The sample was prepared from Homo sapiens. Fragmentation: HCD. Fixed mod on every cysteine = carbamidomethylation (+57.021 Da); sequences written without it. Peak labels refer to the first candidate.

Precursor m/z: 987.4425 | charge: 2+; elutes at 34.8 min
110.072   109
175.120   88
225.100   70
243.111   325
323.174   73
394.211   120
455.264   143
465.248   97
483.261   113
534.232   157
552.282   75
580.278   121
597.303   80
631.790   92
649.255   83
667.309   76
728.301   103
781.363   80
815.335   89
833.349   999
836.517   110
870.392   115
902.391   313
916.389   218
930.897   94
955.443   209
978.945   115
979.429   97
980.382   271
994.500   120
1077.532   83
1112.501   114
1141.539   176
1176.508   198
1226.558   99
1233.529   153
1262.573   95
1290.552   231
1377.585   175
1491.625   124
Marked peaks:
ion	m/z
H immonium	110.072
y2-H2O	225.100
y2	243.111
b5-H2O	394.211
a6	455.264
b6-H2O	465.248
b6	483.261
y4	534.232
b7-NH3	580.278
b7	597.303
b8-NH3	667.309
internal PSDYQH	728.301
y7-H2O	815.335
y7	833.349
y18-CH4SO²⁺	870.392
y18²⁺	902.391
y8-CH4SO	916.389
y19²⁺	930.897
precursor-CH4SO²⁺	955.443
y8	980.382
b12	994.500
y10-CH4SO	1112.501
b13	1141.539
y10	1176.508
y12-CH4SO	1226.558
y11	1233.529
y12	1290.552
y13	1377.585
y14	1491.625
Candidate peptides:
1. LGPSGANSGGPVM(+15.99)PSDYQHS, probability 99%
Mods: oxidation on M13
Elemental formula: C82H124N24O31S
Observed mass: 1972.870 Da
Order taken from the database: P3-A6, P11-V12, P14-D16, Y17-Q18, H19-S20